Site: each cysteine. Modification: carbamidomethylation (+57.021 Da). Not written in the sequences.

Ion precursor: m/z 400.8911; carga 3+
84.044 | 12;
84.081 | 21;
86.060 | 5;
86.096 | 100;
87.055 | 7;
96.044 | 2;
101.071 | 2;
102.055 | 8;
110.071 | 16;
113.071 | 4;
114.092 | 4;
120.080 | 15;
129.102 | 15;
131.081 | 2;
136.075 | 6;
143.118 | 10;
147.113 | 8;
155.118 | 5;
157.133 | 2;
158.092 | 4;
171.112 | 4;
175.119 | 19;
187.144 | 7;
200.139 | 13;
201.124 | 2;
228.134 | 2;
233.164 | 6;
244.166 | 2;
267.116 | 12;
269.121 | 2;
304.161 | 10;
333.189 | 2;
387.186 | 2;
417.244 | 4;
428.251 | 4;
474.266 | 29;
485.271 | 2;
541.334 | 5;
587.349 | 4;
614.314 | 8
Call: LENKELEAVR
Chance of being right: 90%
Modified residues: none; Molecular formula: C51H89N15O18; Calculated monoisotopic mass: 1199.6510 Da; Intensity explained: 59%; Neutral mass: 1199.651 Da; Order taken from the database: L1-K4, E7-V9
Peak labels:
84.044 | 12 = imm. E-18;
84.081 | 21 = imm. K-17;
86.060 | 5 = ?;
86.096 | 100 = imm. L/I;
87.055 | 7 = imm. N;
96.044 | 2 = ?;
101.071 | 2 = ?;
102.055 | 8 = imm. E;
110.071 | 16 = ?;
113.071 | 4 = ?;
114.092 | 4 = ?;
120.080 | 15 = ?;
129.102 | 15 = ?;
131.081 | 2 = ?;
136.075 | 6 = ?;
143.118 | 10 = internal-AV-28;
147.113 | 8 = ?;
155.118 | 5 = ?;
157.133 | 2 = ?;
158.092 | 4 = y1-17;
171.112 | 4 = internal-AV;
175.119 | 19 = y1;
187.144 | 7 = ?;
200.139 | 13 = ?;
201.124 | 2 = ?;
228.134 | 2 = ?;
233.164 | 6 = ?;
244.166 | 2 = ?;
267.116 | 12 = ?;
269.121 | 2 = ?;
304.161 | 10 = ?;
333.189 | 2 = ?;
387.186 | 2 = ?;
417.244 | 4 = ?;
428.251 | 4 = ?;
474.266 | 29 = y4;
485.271 | 2 = b4;
541.334 | 5 = ?;
587.349 | 4 = y5;
614.314 | 8 = b5

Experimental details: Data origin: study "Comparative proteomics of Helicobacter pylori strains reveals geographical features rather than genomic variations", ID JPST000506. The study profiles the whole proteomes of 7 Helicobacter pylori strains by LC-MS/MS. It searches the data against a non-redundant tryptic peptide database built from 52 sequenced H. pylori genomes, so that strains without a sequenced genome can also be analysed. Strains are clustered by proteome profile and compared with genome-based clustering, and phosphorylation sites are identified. Sample details: organism: Helicobacter pylori. The peptides come from proteins digested with trypsin.